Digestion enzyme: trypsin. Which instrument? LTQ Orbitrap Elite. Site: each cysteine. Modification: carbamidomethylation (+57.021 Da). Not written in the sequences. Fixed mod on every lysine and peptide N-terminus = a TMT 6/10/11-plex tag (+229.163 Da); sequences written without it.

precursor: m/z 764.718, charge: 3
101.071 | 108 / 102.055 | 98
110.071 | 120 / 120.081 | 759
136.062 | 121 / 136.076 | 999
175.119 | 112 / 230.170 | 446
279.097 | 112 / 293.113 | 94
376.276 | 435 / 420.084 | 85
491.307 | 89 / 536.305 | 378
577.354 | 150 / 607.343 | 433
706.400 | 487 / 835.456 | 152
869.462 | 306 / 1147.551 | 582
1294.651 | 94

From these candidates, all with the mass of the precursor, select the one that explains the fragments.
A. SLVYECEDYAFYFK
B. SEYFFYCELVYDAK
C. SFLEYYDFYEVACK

Candidate C: SFLEYYDFYEVACK.

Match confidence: near certain, 99%
Peaks accounted for:
136.08  Imm-Y
120.08  Imm-F
1147.55  b(7)
706.40  b(4)
230.17  tag ion
376.28  y(1)
607.34  y(3)
536.31  y(2)
869.46  b(5)
835.46  y(5)
577.35  b(3)
279.10  int YD
102.06  Imm-E
293.11  int EY